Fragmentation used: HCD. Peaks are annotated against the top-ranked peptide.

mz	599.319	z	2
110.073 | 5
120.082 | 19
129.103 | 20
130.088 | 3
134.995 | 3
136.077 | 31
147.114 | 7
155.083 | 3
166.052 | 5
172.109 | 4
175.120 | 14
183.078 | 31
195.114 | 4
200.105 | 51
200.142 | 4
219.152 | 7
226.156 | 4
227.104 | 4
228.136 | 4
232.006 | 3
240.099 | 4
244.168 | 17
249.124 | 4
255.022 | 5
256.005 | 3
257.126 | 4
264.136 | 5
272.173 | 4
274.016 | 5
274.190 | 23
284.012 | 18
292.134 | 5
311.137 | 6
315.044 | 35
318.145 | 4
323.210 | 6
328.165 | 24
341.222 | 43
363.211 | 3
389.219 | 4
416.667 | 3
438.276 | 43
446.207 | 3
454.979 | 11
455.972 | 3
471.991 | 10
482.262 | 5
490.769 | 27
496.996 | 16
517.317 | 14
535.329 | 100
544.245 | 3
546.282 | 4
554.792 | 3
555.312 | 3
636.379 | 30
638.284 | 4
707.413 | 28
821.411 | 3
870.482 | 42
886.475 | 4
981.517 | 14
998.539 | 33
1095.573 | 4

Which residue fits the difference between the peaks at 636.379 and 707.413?
A difference of 71.034 is observed; it matches alanine (A), residue mass 71.037.

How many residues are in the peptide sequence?
Its length is 11 residues.

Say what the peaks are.
147.114 y(1) | 244.168 y(2) | 341.222 y(3) | 438.276 y(4) | 535.329 y(5) | 636.379 y(6) | 707.413 y(7) | 870.482 y(8) | 998.539 y(9) | 200.105 b(2) | 328.165 b(3) | 129.103 y(1)-H2O | 130.088 y(1)-NH3 | 226.156 y(2)-H2O | 323.210 y(3)-H2O | 981.517 y(9)-NH3 | 490.769 y(9)-H2O 2+ | 183.078 b(2)-NH3 | 311.137 b(3)-NH3 | 172.109 a(2) | 195.114 int(PP) | 257.126 int(QQ) | 264.136 int(QY-CO) | 292.134 int(QY) | 389.219 int(PPPP) | 136.077 Imm-Y

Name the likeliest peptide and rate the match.
AQQYATPPPPK
Confidence in the match: confident

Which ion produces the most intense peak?
Ion y(5) is the peak at m/z 535.329: the last 5 residues (PPPPK), charge 1+.

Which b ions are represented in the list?
b2 and b3.

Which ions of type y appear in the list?
y1, y2, y3, y4, y5, y6, y7, y8 and y9.

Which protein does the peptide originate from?
RING1 and YY1-binding protein (RYBP, Q8N488), residues 67 to 77.